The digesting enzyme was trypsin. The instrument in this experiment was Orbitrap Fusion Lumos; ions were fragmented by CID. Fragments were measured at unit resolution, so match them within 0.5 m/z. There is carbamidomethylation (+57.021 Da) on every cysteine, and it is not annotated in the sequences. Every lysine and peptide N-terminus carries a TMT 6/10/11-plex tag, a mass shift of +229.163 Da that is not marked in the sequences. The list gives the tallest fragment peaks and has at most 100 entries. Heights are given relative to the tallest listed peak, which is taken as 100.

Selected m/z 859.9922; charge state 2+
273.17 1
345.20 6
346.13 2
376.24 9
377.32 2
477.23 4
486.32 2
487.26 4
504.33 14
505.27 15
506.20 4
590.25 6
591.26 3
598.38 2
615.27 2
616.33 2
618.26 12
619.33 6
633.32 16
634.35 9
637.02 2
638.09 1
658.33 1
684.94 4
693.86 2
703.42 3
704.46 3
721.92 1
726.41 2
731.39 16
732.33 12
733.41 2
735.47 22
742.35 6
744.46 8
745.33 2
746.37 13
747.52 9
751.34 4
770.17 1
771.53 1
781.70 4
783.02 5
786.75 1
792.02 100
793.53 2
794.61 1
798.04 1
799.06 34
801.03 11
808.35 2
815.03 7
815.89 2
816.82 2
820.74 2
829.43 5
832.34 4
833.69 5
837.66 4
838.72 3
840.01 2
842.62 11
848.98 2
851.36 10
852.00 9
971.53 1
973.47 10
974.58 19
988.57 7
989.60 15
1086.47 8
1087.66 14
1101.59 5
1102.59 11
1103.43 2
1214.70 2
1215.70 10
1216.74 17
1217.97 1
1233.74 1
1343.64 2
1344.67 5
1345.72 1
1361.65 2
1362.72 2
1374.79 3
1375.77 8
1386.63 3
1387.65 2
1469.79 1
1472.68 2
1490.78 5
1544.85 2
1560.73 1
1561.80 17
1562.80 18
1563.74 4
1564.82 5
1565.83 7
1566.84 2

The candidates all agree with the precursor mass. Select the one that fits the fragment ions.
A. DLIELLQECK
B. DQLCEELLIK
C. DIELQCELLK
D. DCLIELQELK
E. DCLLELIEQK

E
b and y ions matched in the spectrum: 5 for A, 7 for B, 6 for C, 12 for D and 16 for E.

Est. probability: 99%
Peak labels: [(376.24, "y1+ +K"), (504.33, "y2+ +Q"), (633.32, "y3+ +E"), (746.37, "y4+ +I"), (988.57, "y6+ +EL"), (1101.59, "y7+ +L"), (1374.79, "y9+ +CL"), (345.20, "b1+ +D"), (505.27, "b2+ +C"), (618.26, "b3+ +L"), (731.39, "b4+ +L"), (973.47, "b6+ +EL"), (1086.47, "b7+ +I"), (1215.70, "b8+ +E"), (1343.64, "b9+ +Q"), (615.27, "y3-H2O+"), (477.23, "a2+"), (590.25, "a3+"), (703.42, "a4+"), (377.32, "y1+ isotope"), (506.20, "b2+ isotope"), (619.33, "b3+ isotope")]